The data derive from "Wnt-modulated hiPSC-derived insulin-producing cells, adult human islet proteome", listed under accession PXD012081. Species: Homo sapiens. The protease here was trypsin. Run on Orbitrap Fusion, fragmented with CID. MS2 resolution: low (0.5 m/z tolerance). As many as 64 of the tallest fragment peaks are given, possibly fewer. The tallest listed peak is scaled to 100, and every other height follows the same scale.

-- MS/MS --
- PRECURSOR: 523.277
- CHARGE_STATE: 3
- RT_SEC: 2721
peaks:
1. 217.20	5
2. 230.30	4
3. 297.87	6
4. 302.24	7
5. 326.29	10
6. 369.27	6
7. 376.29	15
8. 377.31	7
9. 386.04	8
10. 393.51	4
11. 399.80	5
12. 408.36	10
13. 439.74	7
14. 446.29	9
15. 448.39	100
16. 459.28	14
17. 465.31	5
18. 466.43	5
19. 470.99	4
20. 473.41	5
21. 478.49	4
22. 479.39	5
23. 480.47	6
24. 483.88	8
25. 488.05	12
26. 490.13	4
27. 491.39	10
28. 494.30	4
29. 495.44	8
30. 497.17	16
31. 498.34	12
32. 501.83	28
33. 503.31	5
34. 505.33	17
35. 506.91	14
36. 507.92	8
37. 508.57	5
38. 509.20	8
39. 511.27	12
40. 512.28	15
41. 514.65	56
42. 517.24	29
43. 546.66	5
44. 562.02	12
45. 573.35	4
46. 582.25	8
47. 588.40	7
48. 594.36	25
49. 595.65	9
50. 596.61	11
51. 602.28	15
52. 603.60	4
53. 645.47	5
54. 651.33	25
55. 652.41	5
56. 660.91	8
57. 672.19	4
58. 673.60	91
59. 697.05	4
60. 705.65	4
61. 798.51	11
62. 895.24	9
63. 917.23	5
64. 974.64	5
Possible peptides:
- [TMT6plex]-TDVGAPFGPQGHR, probability 99%
PTMs: a TMT 6/10/11-plex tag on the N-terminus
Molecular formula: C66[13C]4H107N20[15N]O20
Calculated mass: 1566.8106 Da
Source protein: B-cell CLL/lymphoma 9 protein (BCL9, O00512)
Organism: Homo sapiens
Neutral mass: 1566.809 Da
Order not shown by the fragments: T1-D2, G11-R13
Explained peaks: {"y3+": 369.27, "y4+": 497.17, "y5+": 594.36, "y6+": 651.33, "y6++": 326.29, "y7+": 798.51, "y7++": 399.80, "y8++": 448.39, "y9++": 483.88, "y10++": 512.28, "y11++": 562.02, "b2+": 446.29, "b4+": 602.28, "b5+": 673.60, "b7++": 459.28, "b8+": 974.64, "b8++": 488.05, "y6+ isotope": 652.41}